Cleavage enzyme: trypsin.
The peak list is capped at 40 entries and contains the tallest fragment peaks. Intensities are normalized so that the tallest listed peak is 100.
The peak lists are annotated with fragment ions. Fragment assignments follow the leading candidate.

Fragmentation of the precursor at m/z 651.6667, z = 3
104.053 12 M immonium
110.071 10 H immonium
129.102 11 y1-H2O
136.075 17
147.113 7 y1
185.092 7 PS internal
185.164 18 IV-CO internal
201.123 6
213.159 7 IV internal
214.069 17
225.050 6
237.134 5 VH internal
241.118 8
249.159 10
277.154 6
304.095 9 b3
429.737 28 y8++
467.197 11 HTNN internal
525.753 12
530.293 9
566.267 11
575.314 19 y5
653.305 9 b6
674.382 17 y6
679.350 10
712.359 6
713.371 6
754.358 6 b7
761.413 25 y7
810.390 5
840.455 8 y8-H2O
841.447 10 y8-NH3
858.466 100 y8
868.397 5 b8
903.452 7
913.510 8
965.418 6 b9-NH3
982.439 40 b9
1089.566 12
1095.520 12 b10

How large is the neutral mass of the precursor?
1951.978 Da, found by subtracting 1.00728 from the m/z and multiplying the difference by 3.

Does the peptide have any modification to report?
No, none.

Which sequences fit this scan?
1. GDMIVHTNNLPSVSNNLK, 99%

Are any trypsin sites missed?
No, none.

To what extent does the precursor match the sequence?
The error is -0.1 ppm relative to the theoretical m/z of 651.6668.